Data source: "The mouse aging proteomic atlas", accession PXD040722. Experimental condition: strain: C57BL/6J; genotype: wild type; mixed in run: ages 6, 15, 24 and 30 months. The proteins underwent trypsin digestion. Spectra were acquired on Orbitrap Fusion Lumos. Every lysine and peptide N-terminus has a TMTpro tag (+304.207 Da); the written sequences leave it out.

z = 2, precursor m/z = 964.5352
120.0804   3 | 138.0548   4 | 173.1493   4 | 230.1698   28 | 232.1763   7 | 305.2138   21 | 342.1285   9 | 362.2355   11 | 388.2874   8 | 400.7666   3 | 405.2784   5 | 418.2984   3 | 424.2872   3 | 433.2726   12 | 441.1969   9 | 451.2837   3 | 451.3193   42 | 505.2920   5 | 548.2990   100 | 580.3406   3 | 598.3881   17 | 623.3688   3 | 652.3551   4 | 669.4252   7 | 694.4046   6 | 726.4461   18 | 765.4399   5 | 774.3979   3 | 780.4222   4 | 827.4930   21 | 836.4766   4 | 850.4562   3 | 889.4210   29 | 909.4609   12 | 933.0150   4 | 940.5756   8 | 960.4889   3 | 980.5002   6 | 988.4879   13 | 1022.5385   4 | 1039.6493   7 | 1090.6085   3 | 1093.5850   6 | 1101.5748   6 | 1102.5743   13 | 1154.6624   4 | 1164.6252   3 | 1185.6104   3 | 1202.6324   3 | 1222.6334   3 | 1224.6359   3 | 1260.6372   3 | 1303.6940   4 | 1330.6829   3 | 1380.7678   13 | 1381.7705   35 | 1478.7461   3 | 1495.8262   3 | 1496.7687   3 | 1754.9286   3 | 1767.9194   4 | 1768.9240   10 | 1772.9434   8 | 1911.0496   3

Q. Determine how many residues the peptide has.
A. Length: 13 residues.

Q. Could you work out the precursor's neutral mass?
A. That works out to 1927.056 Da: (m/z − 1.00728) × 2.

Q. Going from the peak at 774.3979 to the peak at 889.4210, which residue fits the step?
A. For a gap of 115.0231, the match is aspartate (D), with residue mass 115.0269.

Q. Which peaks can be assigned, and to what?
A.
| m/z | ion |
|---|---|
| 120.0804 | imm(F) |
| 305.2138 | tag ion |
| 342.1285 | internal DPE |
| 362.2355 | b1 |
| 405.2784 | a2 |
| 433.2726 | b2 |
| 441.1969 | internal PEDV |
| 451.3193 | y1 |
| 548.2990 | b3 |
| 598.3881 | y2 |
| 669.4252 | y3 |
| 726.4461 | y4 |
| 774.3979 | b5 |
| 827.4930 | y5 |
| 889.4210 | b6 |
| 940.5756 | y6 |
| 960.4889 | a7 |
| 988.4879 | b7 |
| 1039.6493 | y7 |
| 1101.5748 | b8 |
| 1154.6624 | y8 |
| 1330.6829 | b11 |
| 1380.7678 | y10 |

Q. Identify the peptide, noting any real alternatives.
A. GADPEDVITGAFK
Posterior probability: 0.99
Close rivals: -

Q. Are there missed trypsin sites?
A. No, none.

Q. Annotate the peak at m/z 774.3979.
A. The peak at m/z 774.3979 is b5: the first 5 residues (GADPE), charge 1+.

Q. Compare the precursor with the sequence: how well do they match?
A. The m/z should be 964.5347 in theory, so the error is +0.5 ppm.

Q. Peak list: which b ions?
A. b1, b2, b3, b5, b6, b7, b8 and b11.